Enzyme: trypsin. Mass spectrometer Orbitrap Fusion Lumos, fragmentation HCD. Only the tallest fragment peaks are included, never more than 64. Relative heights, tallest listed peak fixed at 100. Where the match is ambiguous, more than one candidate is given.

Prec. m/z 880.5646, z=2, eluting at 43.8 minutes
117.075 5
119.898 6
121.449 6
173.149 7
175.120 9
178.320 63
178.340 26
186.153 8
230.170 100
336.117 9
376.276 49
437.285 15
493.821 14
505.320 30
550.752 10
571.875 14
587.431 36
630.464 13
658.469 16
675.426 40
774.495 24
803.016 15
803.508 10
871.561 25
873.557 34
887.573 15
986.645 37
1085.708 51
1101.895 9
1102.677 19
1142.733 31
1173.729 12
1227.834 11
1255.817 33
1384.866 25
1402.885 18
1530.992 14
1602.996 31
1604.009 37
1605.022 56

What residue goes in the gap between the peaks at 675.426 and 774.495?
A residue mass of 99.068, that of valine (V), matches the observed gap of 99.069.

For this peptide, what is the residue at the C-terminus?
Lysine (K)

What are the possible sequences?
{"(+229.16)-K(+229.16)ASQLVGIEK(+229.16)": "99%"}

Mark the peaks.
230.170 [tag ion] | 376.276 [y1] | 493.821 [b5²⁺] | 505.320 [y2] | 571.875 [b7²⁺] | 587.431 [b1] | 630.464 [a2] | 658.469 [b2] | 675.426 [y4] | 774.495 [y5] | 871.561 [precursor-H2O²⁺] | 873.557 [b4] | 887.573 [y6] | 986.645 [b5] | 1085.708 [b6] | 1102.677 [y8] | 1142.733 [b7] | 1255.817 [b8] | 1384.866 [b9]

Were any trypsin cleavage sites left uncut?
Missed cleavages: 1; C-terminal to K1.